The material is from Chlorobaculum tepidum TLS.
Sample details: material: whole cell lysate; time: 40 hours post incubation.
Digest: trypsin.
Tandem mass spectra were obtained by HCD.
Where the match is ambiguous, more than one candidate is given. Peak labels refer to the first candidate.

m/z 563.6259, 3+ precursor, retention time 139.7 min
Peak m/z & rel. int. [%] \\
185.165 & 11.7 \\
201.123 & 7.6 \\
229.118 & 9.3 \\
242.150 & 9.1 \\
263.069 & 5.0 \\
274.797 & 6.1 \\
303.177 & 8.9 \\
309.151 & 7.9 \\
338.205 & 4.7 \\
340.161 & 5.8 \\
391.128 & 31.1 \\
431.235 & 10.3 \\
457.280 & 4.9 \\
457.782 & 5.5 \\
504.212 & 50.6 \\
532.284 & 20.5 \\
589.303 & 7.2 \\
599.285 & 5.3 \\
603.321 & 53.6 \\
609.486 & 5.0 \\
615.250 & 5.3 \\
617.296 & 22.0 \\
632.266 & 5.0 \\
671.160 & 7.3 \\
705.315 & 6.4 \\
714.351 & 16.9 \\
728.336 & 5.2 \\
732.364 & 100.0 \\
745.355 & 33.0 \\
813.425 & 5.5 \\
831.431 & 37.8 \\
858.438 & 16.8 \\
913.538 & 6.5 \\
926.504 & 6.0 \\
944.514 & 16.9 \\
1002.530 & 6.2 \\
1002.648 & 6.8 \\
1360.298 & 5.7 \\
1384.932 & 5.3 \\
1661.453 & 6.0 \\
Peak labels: y6 (732.364), y5 (603.321), b4 (504.212), y7 (831.431), b6 (745.355), b3 (391.128), b5 (617.296), y4 (532.284), y6-H2O (714.351), y8 (944.514), b7 (858.438), y3 (431.235), int. VE (229.118), int. QL (242.150), y2 (303.177), int. VE-CO (201.123), a5 (589.303), y8-H2O (926.504), y7-H2O (813.425), b5-H2O (599.285), b2 (263.069)
Putative IDs:
  M[+15.9949]DQLIQLVEATQQR 99%
Bond coverage: 11 of 13; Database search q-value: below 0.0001; Species: Chlorobaculum tepidum; Measured neutral mass: 1687.856 Da; Residues the ladder does not order: M1-D2, Q13-R14